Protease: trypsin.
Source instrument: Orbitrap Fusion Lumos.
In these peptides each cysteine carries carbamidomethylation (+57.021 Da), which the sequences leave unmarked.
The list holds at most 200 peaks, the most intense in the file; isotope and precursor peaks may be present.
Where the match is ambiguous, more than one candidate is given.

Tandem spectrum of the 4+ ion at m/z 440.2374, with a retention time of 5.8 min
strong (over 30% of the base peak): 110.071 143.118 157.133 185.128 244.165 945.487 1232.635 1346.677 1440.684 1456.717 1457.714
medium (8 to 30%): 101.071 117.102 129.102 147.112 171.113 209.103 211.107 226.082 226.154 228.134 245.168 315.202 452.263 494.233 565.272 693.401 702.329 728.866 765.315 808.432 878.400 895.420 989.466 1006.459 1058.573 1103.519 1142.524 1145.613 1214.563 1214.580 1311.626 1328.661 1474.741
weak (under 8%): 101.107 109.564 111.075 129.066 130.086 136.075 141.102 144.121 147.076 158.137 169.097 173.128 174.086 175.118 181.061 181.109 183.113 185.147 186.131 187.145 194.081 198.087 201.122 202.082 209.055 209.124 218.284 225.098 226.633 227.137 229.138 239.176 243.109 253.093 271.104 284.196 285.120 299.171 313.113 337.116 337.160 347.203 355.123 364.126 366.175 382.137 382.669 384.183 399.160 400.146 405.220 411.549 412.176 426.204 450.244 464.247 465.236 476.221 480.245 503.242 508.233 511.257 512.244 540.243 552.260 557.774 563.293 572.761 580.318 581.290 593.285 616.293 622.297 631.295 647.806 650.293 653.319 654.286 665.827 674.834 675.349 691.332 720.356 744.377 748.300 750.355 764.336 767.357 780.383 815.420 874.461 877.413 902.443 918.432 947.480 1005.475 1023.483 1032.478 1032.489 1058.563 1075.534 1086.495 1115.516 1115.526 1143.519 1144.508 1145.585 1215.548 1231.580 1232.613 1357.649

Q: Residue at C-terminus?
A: That is lysine (K).

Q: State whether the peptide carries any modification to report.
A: The answer is no.

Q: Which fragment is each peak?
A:
| m/z | ion |
|---|---|
| 101.071 | imm. Q |
| 101.107 | imm. K |
| 110.071 | imm. H |
| 111.075 | imm. H isotope |
| 129.102 | y1-H2O |
| 130.086 | y1-NH3 |
| 141.102 | int. AP-CO |
| 143.118 | int. AV-CO |
| 144.121 | int. AV-CO isotope |
| 147.112 | y1 |
| 157.133 | a2 |
| 158.137 | a2 isotope |
| 169.097 | int. AP |
| 171.113 | int. AV |
| 173.128 | int. SL-CO |
| 174.086 | int. NS-CO |
| 181.109 | int. HA-CO |
| 183.113 | int. SL-H2O |
| 185.128 | b2 |
| 186.131 | b2 isotope |
| 201.122 | int. SL |
| 202.082 | int. NS |
| 209.103 | int. HA |
| 225.098 | int. HD-CO |
| 226.154 | y2-H2O |
| 226.633 | y4++ |
| 227.137 | y2-NH3 |
| 228.134 | int. VQ |
| 229.138 | int. VQ isotope |
| 243.109 | int. QN |
| 244.165 | y2 |
| 245.168 | y2 isotope |
| 253.093 | int. HD |
| 284.196 | b3 |
| 299.171 | int. AVQ |
| 315.202 | y3 |
| 337.160 | int. QHA |
| 347.203 | y6++ |
| 366.175 | int. LHD |
| 411.549 | y11+++ |
| 450.244 | int. IQHA |
| 452.263 | y4 |
| 464.247 | y8-H2O++ |
| 494.233 | int. HDIQ |
| 563.293 | y5-NH3 |
| 580.318 | y5 |
| 693.401 | y6 |
| 728.866 | y13-H2O++ |
| 808.432 | y7 |
| 945.487 | y8 |
| 1058.573 | y9 |
| 1145.613 | y10 |
| 1232.635 | y11 |
| 1328.661 | y12-H2O |
| 1346.677 | y12 |
| 1456.717 | y13-H2O |
| 1457.714 | y13-NH3 |
| 1474.741 | y13 |

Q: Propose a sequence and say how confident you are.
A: LAVQNSSLHDIQHAPK
Probability: 99%
Other contenders: none